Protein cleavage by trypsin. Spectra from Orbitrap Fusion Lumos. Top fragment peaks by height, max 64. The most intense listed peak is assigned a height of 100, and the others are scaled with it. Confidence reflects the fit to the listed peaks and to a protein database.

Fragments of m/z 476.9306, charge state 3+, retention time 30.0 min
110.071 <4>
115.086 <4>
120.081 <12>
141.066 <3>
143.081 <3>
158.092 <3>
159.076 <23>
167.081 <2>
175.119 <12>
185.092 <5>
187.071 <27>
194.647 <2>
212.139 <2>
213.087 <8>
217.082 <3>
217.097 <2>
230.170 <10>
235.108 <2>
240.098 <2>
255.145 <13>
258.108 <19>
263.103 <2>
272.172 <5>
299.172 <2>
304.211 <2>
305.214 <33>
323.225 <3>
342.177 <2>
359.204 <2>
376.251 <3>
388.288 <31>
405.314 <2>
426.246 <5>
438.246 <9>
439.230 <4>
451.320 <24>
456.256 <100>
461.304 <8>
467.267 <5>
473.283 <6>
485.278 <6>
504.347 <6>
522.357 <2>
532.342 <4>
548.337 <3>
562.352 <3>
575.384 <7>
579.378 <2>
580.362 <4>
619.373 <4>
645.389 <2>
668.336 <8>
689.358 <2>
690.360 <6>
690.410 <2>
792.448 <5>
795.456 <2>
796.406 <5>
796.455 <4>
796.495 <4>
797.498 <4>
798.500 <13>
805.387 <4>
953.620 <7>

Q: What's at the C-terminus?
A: Arginine, symbol R.

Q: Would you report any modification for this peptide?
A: Yes. Mods: a TMTpro tag on K5.

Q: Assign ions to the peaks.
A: 456.256 (y4) | 305.214 (cleaved tag) | 187.071 (b2) | 159.076 (a2) | 258.108 (b3) | 255.145 (y2-NH3) | 175.119 (y1) | 438.246 (y4-H2O) | 668.336 (y6) | 213.087 (internal PD) | 575.384 (internal AAK(tmtpro)) | 504.347 (internal AK(tmtpro)) | 272.172 (y2) | 185.092 (internal PS) | 439.230 (y4-NH3) | 115.086 (internal AA-CO) | 143.081 (internal AA) | 158.092 (y1-NH3) | 240.098 (b3-H2O) | 645.389 (internal K(tmtpro)PD) | 359.204 (y3) | 167.081 (internal PS-H2O) | 342.177 (y3-NH3)

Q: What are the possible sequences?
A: DAAAK(tmtpro)PDPSPR, probability 0.99

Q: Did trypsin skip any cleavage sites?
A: No missed sites.

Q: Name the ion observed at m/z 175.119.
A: The signal at m/z 175.119 is annotated y1: the last residue (R), charge 1+.